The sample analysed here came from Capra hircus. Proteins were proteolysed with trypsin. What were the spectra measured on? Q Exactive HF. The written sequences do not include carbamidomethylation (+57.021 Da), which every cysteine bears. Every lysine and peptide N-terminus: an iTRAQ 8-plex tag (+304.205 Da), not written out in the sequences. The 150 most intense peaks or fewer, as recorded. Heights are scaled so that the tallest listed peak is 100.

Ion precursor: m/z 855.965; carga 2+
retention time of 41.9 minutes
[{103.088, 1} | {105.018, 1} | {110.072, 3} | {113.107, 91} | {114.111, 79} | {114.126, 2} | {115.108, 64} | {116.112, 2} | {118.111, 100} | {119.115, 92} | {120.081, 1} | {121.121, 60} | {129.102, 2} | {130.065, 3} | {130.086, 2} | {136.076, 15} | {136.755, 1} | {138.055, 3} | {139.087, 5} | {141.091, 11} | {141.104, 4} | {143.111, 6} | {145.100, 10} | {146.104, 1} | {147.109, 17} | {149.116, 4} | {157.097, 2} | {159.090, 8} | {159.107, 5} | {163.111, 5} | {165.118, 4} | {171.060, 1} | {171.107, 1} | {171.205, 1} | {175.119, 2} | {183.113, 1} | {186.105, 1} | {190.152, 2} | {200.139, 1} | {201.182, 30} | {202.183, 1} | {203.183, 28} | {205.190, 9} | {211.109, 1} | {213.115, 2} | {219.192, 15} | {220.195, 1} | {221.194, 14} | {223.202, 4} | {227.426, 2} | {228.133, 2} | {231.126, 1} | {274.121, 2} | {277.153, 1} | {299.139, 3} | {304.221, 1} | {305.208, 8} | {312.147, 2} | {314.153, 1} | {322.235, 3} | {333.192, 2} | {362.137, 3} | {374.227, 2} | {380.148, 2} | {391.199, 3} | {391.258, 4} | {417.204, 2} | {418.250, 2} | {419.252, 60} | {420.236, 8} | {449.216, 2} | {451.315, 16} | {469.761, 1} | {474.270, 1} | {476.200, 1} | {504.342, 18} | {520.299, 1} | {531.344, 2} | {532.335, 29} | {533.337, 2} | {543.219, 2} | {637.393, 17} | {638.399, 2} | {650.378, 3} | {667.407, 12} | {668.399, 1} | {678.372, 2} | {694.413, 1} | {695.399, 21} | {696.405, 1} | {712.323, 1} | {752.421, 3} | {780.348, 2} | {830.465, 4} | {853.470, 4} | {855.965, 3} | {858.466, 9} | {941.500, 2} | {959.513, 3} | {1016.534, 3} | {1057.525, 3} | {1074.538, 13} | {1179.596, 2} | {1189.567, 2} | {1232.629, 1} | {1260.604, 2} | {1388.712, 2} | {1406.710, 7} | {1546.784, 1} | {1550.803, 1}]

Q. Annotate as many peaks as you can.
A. 118.111 [reporter ion]; 119.115 [reporter ion]; 113.107 [reporter ion]; 114.111 [reporter ion]; 115.108 [reporter ion]; 419.252 [b1]; 121.121 [reporter ion]; 532.335 [b2]; 695.399 [b3]; 504.342 [a2]; 637.393 [y2]; 451.315 [y1]; 136.076 [Y immonium]; 1074.538 [b6]; 667.407 [a3]; 858.466 [b4]; 159.090 [W immonium]; 305.208 [whole tag]; 853.470 [y4]; 391.258 [a1]; 830.465 [a4]; 752.421 [y3]; 1016.534 [y5]; 1057.525 [b6-NH3]; 959.513 [b5]; 855.965 [parent++]; 1179.596 [y6]; 941.500 [b5-H2O]; 533.337 [b2 isotope]; 678.372 [b3-NH3]; 1260.604 [b7]; 116.112 [reporter ion]; 638.399 [y2 isotope]; 696.405 [b3 isotope]; 277.153 [internal LY]

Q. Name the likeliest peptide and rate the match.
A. NLYYTDWK, confident

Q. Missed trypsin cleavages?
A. No, none.